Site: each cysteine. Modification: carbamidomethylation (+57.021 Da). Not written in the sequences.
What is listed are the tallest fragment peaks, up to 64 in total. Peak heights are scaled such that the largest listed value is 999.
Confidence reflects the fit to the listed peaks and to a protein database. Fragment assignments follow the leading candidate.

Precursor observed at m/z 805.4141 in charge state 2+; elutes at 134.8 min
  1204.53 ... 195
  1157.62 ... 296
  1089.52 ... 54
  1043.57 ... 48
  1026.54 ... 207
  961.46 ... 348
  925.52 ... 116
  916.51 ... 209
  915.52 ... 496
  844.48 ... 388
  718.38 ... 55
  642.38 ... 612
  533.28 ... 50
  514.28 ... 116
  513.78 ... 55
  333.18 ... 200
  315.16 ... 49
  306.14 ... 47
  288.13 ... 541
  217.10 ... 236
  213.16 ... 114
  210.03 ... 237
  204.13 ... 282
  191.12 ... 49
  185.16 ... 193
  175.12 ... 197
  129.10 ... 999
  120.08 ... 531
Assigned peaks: y2 +GK = 204.13, y3 +E = 333.18, y6 +PVI = 642.38, y8 +TT = 844.48, y9 +A = 915.52, y10 +Q = 1043.57, y11 +N = 1157.62, b3 +FSA = 306.14, y1-H2O = 129.10, y3-H2O = 315.16, y10-NH3 = 1026.54, y10-NH3++ = 513.78, b2-H2O = 217.10, b3-H2O = 288.13, internal-VI-CO = 185.16, internal-VI = 213.16, immonium F = 120.08
Candidate sequences:
1. FSAFNQATTPVIEGK (almost certain, 99%)
Modified residues: none
Elemental formula: C73H112N18O23
Monoisotopic mass: 1608.8148 Da
Error: -0.7 ppm
Source protein: Membrane fusion protein (MFP) family protein (PP_1797, Q88LY0)
Position in protein: 353-367
Organism: Pseudomonas putida

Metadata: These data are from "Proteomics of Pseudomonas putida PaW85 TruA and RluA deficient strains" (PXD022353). The sample is from Pseudomonas putida KT2440. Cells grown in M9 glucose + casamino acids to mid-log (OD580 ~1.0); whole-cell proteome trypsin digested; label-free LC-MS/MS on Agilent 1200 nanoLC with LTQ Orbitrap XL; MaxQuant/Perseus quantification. Conditions of this sample: strain: PaW85 (KT2440 isogenic); material: whole cells; genotype: truA deletion; medium: M9 glucose + casamino acids; time: mid-log phase. The digest was prepared with trypsin. For these measurements the instrument was LTQ Orbitrap XL.